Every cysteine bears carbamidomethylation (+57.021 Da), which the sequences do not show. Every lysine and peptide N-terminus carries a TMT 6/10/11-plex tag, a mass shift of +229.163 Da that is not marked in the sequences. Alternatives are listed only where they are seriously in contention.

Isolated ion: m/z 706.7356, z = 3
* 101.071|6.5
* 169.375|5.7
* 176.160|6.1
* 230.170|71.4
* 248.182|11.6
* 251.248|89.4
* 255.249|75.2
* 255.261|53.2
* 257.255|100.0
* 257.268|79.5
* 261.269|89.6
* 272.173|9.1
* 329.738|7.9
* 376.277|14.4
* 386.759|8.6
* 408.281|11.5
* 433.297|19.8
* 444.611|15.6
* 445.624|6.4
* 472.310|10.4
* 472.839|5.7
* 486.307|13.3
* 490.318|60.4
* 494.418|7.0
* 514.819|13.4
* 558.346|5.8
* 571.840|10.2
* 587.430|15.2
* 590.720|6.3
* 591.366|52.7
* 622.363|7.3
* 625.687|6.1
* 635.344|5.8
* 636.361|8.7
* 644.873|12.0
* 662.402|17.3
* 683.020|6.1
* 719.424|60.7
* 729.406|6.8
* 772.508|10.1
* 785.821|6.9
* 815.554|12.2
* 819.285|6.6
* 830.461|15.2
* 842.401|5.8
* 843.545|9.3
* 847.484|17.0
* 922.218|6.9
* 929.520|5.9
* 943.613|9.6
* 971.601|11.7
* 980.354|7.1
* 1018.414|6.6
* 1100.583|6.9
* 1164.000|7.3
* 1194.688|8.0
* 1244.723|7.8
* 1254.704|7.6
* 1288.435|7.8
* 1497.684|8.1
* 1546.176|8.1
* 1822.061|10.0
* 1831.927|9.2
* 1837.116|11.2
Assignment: KAGGAQGGGEQGATGGK
Estimated probability: 0.99
PTMs: only the fixed ones
Backbone bonds with an ion: 14 of 16
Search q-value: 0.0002
From protein: Small EDRK-rich factor-like N-terminal domain-containing protein (MGAL_10B006490, A0A8B6C3V1)
Protein positions: 56-72
Identified fragments: 101.07 (imm Q), 230.17 (cleaved tag), 329.74 (b2 2+), 376.28 (y1), 386.76 (b4 2+), 433.30 (y2), 472.31 (y3-H2O), 486.31 (b6 2+), 490.32 (y3), 514.82 (b7 2+), 571.84 (b9 2+), 587.43 (b1), 591.37 (y4), 636.36 (b10 2+), 662.40 (y5), 719.42 (y6), 772.51 (b4), 815.55 (a5), 830.46 (y7-NH3), 843.55 (b5), 847.48 (y7), 943.61 (a6), 971.60 (b6)

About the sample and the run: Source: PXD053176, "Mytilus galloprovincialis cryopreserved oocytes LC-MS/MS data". Origin (species): Mytilus galloprovincialis. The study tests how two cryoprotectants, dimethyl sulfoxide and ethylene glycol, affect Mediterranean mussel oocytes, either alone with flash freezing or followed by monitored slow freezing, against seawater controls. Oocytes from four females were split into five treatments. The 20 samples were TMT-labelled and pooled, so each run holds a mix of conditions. Conditions of this sample: material: oocytes; multiplexed conditions: seawater control, DMSO 1.5 M, ethylene glycol 1.5 M, each cryoprotectant with flash freezing or monitored slow freezing; fraction: 5. Digestion was done with trypsin. Instrument = LTQ Orbitrap Elite.